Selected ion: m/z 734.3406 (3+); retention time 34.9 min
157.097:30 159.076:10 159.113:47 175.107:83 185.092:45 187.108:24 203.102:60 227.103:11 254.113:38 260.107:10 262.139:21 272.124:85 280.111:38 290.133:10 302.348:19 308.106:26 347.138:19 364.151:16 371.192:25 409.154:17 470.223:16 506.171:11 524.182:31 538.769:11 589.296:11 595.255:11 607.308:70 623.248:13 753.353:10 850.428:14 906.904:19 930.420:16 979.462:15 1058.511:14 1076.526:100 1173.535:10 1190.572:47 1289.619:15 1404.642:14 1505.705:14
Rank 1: TTSVC(cam)FTDVNPEDKPTFDK, secure
Modifications: carbamidomethylation on C5
Chemical formula: C95H145N23O35S
Error: +0.3 ppm
Bonds covered: 12 of 18
Order not shown by the fragments: C5-F6, D13-K14, P15-F17, D18-K19
Peak assignments:
157.097 30 unknown
159.076 10 unknown
159.113 47 int. SV-28
175.107 83 a2
185.092 45 b2-18
187.108 24 int. SV
203.102 60 b2
227.103 11 int. PE
254.113 38 unknown
260.107 10 int. VC(cam)
262.139 21 y2
272.124 85 b3-18
280.111 38 int. C(cam)F-28
290.133 10 b3
302.348 19 unknown
308.106 26 int. C(cam)F
347.138 19 int. SVC(cam)
364.151 16 int. FTD
371.192 25 b4-18
409.154 17 int. C(cam)FT
470.223 16 int. PEDK
506.171 11 unknown
524.182 31 int. C(cam)FTD
538.769 11 y9(2+)
589.296 11 y5-18
595.255 11 unknown
607.308 70 y5
623.248 13 unknown
753.353 10 y13(2+)
850.428 14 y7
906.904 19 y15(2+)
930.420 16 unknown
979.462 15 y8
1058.511 14 y9-18
1076.526 100 y9
1173.535 10 y10-17
1190.572 47 y10
1289.619 15 y11
1404.642 14 y12
1505.705 14 y13

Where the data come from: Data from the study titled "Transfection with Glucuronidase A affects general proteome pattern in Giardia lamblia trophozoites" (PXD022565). The analysed material came from Giardia duodenalis assemblage B. Recorded for this sample: strain: WBC6; material: trophozoites; genotype: wild type (untransfected); medium: modified TYI-S-33. Digestion: trypsin. For these measurements the instrument was Q Exactive HF and fragmentation was done by HCD.